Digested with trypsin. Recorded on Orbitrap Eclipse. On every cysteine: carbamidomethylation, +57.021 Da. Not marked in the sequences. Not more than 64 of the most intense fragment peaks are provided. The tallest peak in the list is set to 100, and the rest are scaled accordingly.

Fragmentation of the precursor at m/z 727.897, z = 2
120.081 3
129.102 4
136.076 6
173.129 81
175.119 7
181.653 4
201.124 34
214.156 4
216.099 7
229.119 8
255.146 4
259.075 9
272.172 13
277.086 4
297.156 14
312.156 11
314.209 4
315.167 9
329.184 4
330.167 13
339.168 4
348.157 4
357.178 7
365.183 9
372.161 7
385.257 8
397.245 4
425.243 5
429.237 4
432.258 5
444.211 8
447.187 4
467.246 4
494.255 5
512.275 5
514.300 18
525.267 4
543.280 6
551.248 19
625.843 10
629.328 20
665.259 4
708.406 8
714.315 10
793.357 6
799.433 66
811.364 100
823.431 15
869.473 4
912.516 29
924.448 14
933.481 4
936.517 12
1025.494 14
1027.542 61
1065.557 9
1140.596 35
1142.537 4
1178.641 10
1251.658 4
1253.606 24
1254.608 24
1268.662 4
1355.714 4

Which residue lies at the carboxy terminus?
Arginine, R.

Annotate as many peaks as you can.
y1	175.12
y2-NH3	255.15
y2	272.17
b3-H2O	297.16
b3	315.17
internal SQL	329.18
internal QLD	357.18
y3	385.26
internal SQLD	444.21
y4	514.30
b5-H2O	525.27
b5	543.28
y11-H2O^2+	625.84
y5	629.33
y7	799.43
y8	912.52
y9	1027.54
y11-NH3	1251.66
y12	1355.71

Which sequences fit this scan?
VSQLDIAVDEIPR
Confidence: very strong

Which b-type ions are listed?
b3 and b5.

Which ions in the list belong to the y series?
y1, y2, y3, y4, y5, y7, y8, y9 and y12.